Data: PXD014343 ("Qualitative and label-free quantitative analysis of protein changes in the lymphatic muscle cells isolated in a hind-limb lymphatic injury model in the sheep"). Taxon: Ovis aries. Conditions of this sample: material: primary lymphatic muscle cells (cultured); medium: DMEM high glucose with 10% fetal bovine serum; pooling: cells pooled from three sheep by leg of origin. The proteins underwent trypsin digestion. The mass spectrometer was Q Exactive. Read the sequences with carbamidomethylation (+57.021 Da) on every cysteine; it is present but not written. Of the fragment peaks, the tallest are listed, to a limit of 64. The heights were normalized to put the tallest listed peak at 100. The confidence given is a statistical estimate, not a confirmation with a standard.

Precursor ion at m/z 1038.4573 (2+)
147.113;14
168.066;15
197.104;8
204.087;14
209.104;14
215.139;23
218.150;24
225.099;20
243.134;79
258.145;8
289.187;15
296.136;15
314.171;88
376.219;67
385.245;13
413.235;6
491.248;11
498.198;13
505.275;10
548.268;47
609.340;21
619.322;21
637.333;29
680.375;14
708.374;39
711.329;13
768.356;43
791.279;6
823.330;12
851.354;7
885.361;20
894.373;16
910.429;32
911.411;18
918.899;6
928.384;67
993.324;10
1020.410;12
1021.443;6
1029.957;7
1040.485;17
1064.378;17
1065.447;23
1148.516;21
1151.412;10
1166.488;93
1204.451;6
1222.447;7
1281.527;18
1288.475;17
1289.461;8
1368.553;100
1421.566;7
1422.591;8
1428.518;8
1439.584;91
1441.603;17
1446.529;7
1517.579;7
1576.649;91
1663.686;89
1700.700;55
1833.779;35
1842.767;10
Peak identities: 147.113 is y1, 218.150 is y2, 289.187 is y3, 376.219 is y4, 491.248 is y5, 548.268 is y6, 711.329 is y7, 768.356 is y8, 928.384 is y9, 1065.447 is y10, 1166.488 is y11, 1281.527 is y12, 1368.553 is y13, 1439.584 is y14, 1576.649 is y15, 1663.686 is y16, 1833.779 is y18, 243.134 is b2, 314.171 is b3, 413.235 is b4, 637.333 is b6, 708.374 is b7, 910.429 is b9, 1700.700 is b16, 894.373 is b17^2, 1421.566 is y14-18, 823.330 is y16-18^2, 619.322 is b6-18, 885.361 is b17-18^2, 215.139 is a2, 385.245 is a4, 609.340 is a6, 680.375 is a7, 1029.957 is p-17^2, 197.104 is internal SH-28, 209.104 is internal HA, 225.099 is internal SH, 258.145 is internal AVS, 296.136 is internal SHA
Suggested sequence: LEAVSHASDTHCGYGDSAAK
Probability correct: 99%
Chemical formula: C85H130N26O33S; Mass error: -0.7 ppm; Explained intensity: 83%; Measured neutral mass: 2074.900 Da; Order not shown by the fragments: L1-E2